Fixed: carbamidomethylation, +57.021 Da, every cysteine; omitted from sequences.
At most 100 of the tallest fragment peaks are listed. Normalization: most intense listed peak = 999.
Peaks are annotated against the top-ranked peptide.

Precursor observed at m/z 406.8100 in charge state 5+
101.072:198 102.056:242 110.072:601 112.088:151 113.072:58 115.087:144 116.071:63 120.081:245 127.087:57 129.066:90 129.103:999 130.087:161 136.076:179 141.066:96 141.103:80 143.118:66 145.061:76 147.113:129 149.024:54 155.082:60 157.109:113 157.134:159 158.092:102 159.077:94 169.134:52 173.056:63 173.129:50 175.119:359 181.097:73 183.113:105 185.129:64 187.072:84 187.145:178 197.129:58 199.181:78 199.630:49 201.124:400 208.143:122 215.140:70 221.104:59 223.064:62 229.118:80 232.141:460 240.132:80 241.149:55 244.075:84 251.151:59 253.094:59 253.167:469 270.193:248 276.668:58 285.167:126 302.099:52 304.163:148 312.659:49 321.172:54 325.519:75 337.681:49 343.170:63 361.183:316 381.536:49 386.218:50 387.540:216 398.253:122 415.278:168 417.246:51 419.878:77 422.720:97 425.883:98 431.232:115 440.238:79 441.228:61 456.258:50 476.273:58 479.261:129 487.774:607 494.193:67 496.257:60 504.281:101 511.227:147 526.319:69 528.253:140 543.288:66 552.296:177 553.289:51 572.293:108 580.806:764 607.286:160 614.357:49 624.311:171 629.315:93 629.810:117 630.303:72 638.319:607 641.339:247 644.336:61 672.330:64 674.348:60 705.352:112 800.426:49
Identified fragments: 580.806 = y10++, 487.774 = y8++, 638.319 = y11++, 253.167 = b2-NH3, 232.141 = y2, 201.124 = int DL-CO, 175.119 = y1, 361.183 = y3, 270.193 = b2, 641.339 = b5, 102.056 = imm E, 387.540 = y10+++, 101.072 = imm Q, 552.296 = y9++, 624.311 = b5-NH3, 112.088 = imm R-NH3, 528.253 = int RQQD, 479.261 = y8-NH3++, 285.167 = int RQ, 398.253 = b3, 629.810 = y11-NH3++, 431.232 = y7++, 157.109 = y1-H2O, 705.352 = y6, 572.293 = y10-NH3++, 158.092 = y1-NH3, 425.883 = y11+++, 422.720 = y7-NH3++, 159.077 = int GE-CO, 629.315 = y11-H2O++, 187.072 = int GE, 229.118 = int DL, 145.061 = int DG-CO, 325.519 = y8+++, 181.097 = y3++, 543.288 = y9-H2O++, 343.170 = y3-H2O, 173.056 = int DG, 127.087 = b2-NH3++, 321.172 = b5++, 302.099 = int DGE, 456.258 = int GELR, 199.630 = b3++, 312.659 = b5-NH3++
Peptide matches:
1. LRQQDLDGELRSEKEGR isolated at M+1 (prob. 0.90)
Modifications: none
Explained intensity: 56%
Backbone bonds with an ion: 12 of 16
Order taken from the database: L1-R2, Q4-D5, S12-K14

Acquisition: The sample comes from Homo sapiens. Experimental condition: material: peripheral blood mononuclear cells; treatment: inflammatory stimulation; extract: nuclear proteins; method: Q Exactive LC-MS/MS. The digest was prepared with trypsin. Fragmented using HCD.